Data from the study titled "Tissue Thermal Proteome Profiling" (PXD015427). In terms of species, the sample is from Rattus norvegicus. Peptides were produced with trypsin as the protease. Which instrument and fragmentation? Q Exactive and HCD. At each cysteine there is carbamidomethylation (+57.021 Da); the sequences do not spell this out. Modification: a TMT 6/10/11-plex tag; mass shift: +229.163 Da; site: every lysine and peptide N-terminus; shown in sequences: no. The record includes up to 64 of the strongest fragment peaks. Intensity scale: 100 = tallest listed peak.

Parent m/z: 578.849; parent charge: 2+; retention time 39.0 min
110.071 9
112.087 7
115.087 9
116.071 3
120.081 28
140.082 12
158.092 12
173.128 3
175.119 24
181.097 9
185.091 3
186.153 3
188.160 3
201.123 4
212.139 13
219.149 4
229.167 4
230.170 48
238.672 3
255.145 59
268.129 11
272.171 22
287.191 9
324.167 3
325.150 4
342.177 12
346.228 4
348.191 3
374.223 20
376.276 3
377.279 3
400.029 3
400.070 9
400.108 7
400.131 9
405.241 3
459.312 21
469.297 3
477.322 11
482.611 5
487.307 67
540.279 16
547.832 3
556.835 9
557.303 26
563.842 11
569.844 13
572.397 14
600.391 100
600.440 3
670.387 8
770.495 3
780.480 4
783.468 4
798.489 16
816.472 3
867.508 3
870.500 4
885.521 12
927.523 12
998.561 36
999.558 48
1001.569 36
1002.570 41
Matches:
1. GSLLPTSPR [99%]
Mods: only the fixed ones
Elemental formula: C48[13C]4H90N13[15N]O15
Calculated monoisotopic mass: 1155.6815 Da
Explained intensity: 59%
Source protein: Bromodomain containing 8 (Brd8, A0A8I6ATL0)
Protein positions: 278-286
Taxon: Rattus norvegicus
Observed mass: 1155.683 Da
Stretches of unproven order: P5-T6
Labelled peaks: 112.09 is R-NH3 immonium | 158.09 is y1-NH3+ | 173.13 is internal SL-CO | 175.12 is y1+ | 185.09 is internal SP | 201.12 is internal SL | 230.17 is cleaved tag | 255.15 is y2-NH3+ | 272.17 is y2+ | 287.19 is b1+ | 342.18 is y3-NH3+ | 346.23 is a2+ | 374.22 is b2+ | 459.31 is a3+ | 469.30 is b3-H2O+ | 487.31 is b3+ | 540.28 is y5-NH3+ | 557.30 is y5+ | 569.84 is p-H2O++ | 572.40 is a4+ | 600.39 is b4+ | 670.39 is y6+ | 770.50 is a6+ | 780.48 is b6-H2O+ | 783.47 is y7+ | 798.49 is b6+ | 867.51 is b7-H2O+ | 870.50 is y8+ | 885.52 is b7+